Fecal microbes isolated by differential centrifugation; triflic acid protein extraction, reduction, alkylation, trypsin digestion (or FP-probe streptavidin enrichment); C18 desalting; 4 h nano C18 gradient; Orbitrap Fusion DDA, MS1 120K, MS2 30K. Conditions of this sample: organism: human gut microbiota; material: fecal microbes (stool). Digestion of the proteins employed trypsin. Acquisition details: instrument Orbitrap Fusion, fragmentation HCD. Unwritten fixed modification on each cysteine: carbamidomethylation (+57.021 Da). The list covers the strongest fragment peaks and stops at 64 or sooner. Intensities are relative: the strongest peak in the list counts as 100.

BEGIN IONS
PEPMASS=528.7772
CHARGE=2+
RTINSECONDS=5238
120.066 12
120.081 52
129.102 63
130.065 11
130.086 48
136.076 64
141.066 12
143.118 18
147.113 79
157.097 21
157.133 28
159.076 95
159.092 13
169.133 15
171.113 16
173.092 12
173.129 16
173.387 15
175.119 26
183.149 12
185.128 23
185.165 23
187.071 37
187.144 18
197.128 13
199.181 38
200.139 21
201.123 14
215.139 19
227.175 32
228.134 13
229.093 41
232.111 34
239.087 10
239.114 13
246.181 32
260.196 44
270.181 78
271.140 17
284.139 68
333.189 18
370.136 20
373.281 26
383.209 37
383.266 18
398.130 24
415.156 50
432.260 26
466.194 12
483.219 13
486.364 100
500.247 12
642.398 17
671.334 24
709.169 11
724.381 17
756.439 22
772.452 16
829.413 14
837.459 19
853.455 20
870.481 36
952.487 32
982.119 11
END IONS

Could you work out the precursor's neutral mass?
1055.540 Da. Working: subtract the proton mass 1.00728 from the m/z, then multiply by 2.

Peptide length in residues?
Number of residues: 9.

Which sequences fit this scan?
DANNIPWVK 99%

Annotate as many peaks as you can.
y1-H2O	129.102
y1-NH3	130.086
y1	147.113
a2	159.076
imm. W	159.092
b2	187.071
y2	246.181
internal PWV	383.209
b4-NH3	398.130
b4	415.156
y3	432.260
y5	642.398
y6	756.439
y7-NH3	853.455
y7	870.481

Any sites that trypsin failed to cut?
The peptide contains none.

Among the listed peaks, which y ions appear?
y1, y2, y3, y5, y6 and y7.

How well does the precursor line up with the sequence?
Calculation gives m/z 528.7773, hence an error of -0.1 ppm.

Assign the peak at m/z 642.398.
m/z 642.398 is labelled y5, which refers to the last 5 residues (IPWVK), charge 1+.